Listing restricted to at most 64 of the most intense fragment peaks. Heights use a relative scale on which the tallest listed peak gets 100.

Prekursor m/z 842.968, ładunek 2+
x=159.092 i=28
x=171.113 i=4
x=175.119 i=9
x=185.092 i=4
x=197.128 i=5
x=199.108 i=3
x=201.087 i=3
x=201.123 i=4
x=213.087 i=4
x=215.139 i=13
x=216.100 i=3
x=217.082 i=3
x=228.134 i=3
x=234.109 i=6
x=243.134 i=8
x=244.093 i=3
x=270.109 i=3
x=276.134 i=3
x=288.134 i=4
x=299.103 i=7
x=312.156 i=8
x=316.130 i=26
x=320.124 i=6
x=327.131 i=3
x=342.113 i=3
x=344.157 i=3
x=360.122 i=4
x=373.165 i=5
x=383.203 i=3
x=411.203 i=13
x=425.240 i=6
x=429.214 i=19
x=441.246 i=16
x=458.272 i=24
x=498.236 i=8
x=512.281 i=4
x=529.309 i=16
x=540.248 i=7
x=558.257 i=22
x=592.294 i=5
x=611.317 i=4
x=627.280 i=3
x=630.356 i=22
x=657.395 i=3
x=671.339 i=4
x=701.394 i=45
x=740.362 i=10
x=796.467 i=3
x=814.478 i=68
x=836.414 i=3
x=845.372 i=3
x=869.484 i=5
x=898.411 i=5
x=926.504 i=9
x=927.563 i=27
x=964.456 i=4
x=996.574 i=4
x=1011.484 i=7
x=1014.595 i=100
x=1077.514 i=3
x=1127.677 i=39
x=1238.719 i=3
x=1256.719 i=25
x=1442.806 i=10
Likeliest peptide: EIWEISILATAPSVR
How sure: 99%
Modifications: none
Chemical formula: C77H125N19O23
Backbone bonds with an ion: 11 of 14
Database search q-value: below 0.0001
Protein match: N-acetyltransferase domain-containing protein (g.21942, A0A1B6FGQ4)
Protein positions: 145-159
Measured neutral mass: 1683.921 Da
Order not shown by the fragments: E1-I2, P12-V14
What each peak is: imm(W) = 159.092 | y1 = 175.119 | PS internal = 185.092 | IS internal = 201.123 | a2 = 215.139 | b2 = 243.134 | WE-CO internal = 288.134 | WE internal = 316.130 | b3-H2O = 411.203 | b3 = 429.214 | y4-NH3 = 441.246 | y4 = 458.272 | y5-NH3 = 512.281 | y5 = 529.309 | b4-H2O = 540.248 | b4 = 558.257 | y6 = 630.356 | b5 = 671.339 | y7 = 701.394 | b6-H2O = 740.362 | y8-H2O = 796.467 | y8 = 814.478 | y9 = 927.563 | y10 = 1014.595 | y11 = 1127.677 | y12-H2O = 1238.719 | y12 = 1256.719 | y13 = 1442.806

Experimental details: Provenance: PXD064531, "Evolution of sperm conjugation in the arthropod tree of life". Sample conditions: organism: Cuerna striata; material: spermatostyles (pooled from several males); extract: SDS-PAGE gel slice, in-gel tryptic digest; fraction: gel slice 2. Proteins were proteolysed with trypsin. Instrument of acquisition: Orbitrap Fusion Lumos.